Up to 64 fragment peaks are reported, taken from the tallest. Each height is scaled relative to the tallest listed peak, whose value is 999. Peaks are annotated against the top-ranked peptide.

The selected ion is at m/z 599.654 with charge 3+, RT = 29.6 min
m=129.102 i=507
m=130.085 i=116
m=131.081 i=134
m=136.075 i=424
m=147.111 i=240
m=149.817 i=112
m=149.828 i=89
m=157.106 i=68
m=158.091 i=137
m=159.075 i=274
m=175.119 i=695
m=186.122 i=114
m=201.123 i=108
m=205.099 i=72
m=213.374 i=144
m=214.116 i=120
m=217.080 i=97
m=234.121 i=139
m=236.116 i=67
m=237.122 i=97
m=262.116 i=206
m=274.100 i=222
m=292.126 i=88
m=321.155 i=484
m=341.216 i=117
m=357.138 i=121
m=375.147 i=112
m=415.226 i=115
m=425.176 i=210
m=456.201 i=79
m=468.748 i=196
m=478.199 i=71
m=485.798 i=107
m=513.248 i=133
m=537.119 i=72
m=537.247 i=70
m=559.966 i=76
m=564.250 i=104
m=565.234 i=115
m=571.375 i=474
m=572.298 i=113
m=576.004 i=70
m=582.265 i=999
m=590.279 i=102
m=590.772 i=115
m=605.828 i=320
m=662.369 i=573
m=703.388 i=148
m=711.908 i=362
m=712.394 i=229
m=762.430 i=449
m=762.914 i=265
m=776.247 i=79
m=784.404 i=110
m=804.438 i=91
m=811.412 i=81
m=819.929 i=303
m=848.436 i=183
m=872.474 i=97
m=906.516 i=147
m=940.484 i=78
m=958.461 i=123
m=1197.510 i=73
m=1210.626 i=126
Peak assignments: y12 2+ 662.37 | y1-H2O 129.10 | y14 2+ 762.43 | y13 2+ 711.91 | y11 2+ 605.83 | y15 2+ 819.93 | b2 159.08 | y1 147.11 | b3 274.10 | y16 2+ 848.44 | y13-NH3 2+ 703.39 | a2 131.08 | y11 1210.63 | b4-H2O 357.14 | y1-NH3 130.09 | y5-H2O 572.30 | b4 375.15 | y7 784.40 | y15-NH3 2+ 811.41 | b5-H2O 456.20
Best candidate: TGDTVLGNVRPPKEGEK (confidence 90%)
Modified residues: none
Molecular formula: C76H129N23O27
Calculated mass: 1795.9428 Da
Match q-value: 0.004
From protein: Transcription termination factor Rho (rho, A0A1H4P2J7)
Precursor neutral mass: 1795.940 Da

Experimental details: Biological source: Maribacter sp. MAR_2009_72. Recorded for this sample: strain: MAR_2009_72 (DSM 29384); material: cells; medium: HaHa_100V with 0.3 g/L casamino acids; treatment: galactose; dose: 2 g/L; time: harvest at OD600 0.25. The proteins had been digested by trypsin. Fragment spectra were generated by HCD and measured on Q Exactive HF.